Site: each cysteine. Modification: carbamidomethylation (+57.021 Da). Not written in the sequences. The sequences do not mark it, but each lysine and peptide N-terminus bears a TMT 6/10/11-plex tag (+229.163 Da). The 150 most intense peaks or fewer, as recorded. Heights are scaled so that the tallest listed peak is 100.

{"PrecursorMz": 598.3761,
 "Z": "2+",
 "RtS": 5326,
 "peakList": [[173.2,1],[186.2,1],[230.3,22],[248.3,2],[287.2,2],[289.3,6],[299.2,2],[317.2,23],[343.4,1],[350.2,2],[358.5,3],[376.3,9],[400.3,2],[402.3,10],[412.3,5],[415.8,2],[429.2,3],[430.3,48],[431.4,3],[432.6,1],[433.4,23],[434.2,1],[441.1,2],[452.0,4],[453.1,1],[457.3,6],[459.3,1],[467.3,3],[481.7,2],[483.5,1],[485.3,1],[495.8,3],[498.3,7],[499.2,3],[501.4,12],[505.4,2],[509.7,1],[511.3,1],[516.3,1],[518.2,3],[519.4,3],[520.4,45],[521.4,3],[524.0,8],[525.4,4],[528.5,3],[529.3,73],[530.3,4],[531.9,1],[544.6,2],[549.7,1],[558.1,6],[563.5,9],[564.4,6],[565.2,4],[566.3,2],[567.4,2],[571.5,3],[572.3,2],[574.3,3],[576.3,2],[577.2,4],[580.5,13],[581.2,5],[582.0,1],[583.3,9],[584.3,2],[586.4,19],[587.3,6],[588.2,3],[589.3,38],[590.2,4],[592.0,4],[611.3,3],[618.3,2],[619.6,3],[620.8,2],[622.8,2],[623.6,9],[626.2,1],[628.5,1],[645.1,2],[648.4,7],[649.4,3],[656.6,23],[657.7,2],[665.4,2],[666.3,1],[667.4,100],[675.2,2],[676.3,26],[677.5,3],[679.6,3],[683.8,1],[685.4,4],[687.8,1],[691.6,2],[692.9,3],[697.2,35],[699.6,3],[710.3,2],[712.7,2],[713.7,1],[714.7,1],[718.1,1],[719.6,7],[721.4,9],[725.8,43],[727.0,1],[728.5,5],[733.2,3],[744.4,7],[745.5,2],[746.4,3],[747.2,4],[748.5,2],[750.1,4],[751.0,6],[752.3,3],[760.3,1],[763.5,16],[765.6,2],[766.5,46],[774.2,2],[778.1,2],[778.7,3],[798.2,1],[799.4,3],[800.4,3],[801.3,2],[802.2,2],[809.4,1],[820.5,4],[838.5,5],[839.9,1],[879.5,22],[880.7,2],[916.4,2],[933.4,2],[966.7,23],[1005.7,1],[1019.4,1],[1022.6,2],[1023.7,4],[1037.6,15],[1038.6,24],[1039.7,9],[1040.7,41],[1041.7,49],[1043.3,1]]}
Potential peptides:
- SLVFSGK - high
Modified residues: only the fixed ones
Formula: C50[13C]8H96N10[15N]2O14
Theoretical neutral mass: 1194.7378 Da
Bonds covered: 6 of 6
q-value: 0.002
From protein: Nudix hydrolase domain-containing protein (PAPYR_6204, A0ABQ8UFN4)
Position in protein: 128-134
Protein's organism: Paratrimastix pyriformis
Peptide ends: one end was not made by the enzyme
Order taken from the database: none
Assignments:
y1: 376.3
y2: 433.4
y3: 520.4
y4: 667.4
y5: 766.5
y6: 879.5
b1: 317.2
b2: 430.3
b3: 529.3
b4: 676.3
b5: 763.5
b6: 820.5
b2-H2O: 412.3
a1: 289.3
a2: 402.3
a3: 501.4
a4: 648.4
p-H2O^2: 589.3
b2 isotope: 431.4
y2 isotope: 434.2
y3 isotope: 521.4
b3 isotope: 530.3
b4 isotope: 677.5
y6 isotope: 880.7

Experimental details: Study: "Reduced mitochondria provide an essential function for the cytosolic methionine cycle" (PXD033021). organism=Paratrimastix pyriformis. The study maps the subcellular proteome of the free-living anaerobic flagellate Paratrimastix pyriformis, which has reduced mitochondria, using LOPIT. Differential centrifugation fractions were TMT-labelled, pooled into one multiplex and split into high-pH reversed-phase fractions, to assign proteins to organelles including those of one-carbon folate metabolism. Recorded for this sample: material: cells; tmt channels: differential centrifugation subcellular fractions (LOPIT). Cleavage enzyme: trypsin. MS/MS on Orbitrap Fusion, fragmentation by CID. Fragment tolerance: 0.5 m/z.